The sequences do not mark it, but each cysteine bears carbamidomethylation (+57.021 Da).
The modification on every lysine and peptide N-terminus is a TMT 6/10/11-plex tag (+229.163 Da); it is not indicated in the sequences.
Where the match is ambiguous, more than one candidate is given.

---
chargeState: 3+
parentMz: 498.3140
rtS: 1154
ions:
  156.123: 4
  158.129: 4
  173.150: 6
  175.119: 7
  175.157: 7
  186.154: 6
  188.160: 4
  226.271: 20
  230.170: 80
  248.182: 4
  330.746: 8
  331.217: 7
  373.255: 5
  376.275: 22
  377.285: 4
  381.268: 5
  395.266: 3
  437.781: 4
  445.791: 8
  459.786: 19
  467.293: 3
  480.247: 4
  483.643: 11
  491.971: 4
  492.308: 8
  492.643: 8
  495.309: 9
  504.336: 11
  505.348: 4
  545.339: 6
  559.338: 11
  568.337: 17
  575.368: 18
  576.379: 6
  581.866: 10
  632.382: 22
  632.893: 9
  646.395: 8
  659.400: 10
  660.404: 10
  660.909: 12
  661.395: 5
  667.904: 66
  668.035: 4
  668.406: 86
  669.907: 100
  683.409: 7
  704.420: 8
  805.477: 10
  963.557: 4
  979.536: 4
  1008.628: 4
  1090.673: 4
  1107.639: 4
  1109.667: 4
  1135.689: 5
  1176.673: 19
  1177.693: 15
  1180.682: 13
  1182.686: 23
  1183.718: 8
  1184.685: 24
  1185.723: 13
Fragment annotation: 230.170 = tag ion | 331.217 = b1+ | 376.275 = y1+ | 395.266 = b3++ | 459.786 = b4++ | 492.308 = p-H2O+++ | 492.643 = p-NH3+++ | 495.309 = b5++ | 504.336 = y2+ | 559.338 = b6++ | 575.368 = y3+ | 581.866 = y6++ | 704.420 = y4+ | 805.477 = y5+
Best hit: TKTEAQK
P(correct): 99%
Other candidates: none in contention
Mods: only the fixed ones
Molecular formula: C57[13C]12H120N13[15N]3O19
Precursor error: -1.8 ppm
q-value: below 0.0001
Protein: RNA-binding protein 27 (RBM27, Q9P2N5)
Location: 894-900
Observed mass: 1491.920 Da
Stretches of unproven order: none

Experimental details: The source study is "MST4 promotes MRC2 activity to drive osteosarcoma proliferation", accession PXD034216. Species sampled: Homo sapiens. Conditions of this sample: strain: SaOS-2; material: osteosarcoma cells; tmt mix: MST4 overexpression and empty vector control, three replicates each. Digestion enzyme: trypsin. Precursors were fragmented using HCD; instrument: Orbitrap Fusion.